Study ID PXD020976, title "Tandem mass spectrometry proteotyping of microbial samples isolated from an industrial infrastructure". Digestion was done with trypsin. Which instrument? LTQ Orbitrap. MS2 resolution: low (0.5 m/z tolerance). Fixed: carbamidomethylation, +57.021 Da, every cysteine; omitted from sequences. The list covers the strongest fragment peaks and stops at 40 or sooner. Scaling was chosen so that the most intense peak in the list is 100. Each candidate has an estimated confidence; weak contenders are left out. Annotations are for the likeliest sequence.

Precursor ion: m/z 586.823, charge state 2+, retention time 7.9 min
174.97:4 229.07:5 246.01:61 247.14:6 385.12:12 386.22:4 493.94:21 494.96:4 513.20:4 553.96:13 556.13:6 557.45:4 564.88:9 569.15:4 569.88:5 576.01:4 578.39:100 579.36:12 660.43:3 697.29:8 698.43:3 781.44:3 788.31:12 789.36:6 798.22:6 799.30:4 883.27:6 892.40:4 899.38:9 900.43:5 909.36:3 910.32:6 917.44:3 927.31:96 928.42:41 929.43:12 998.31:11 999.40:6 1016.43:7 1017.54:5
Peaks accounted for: 174.97 y(1)+ | 246.01 y(2)+ | 788.31 y(7)+ | 917.44 y(8)+ | 1016.43 y(9)+ | 385.12 b(3)+ | 513.20 b(4)+ | 697.29 b(6)+ | 798.22 b(7)+ | 927.31 b(8)+ | 998.31 b(9)+ | 229.07 y(2)-NH3+ | 781.44 b(7)-NH3+ | 909.36 b(8)-H2O+ | 910.32 b(8)-NH3+ | 899.38 y(8)-H2O+ or a(8)+ | 386.22 b(3)+ 13C | 698.43 b(6)+ 13C | 789.36 y(7)+ 13C | 799.30 b(7)+ 13C | 928.42 b(8)+ 13C | 1017.54 y(9)+ 13C
Proposed peptides: {"RVEQALTEAR": "99%"}
Modified residues: none
Chemical formula: C48H85N17O17
Matched intensity: 58%
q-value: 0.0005
Observed mass: 1171.631 Da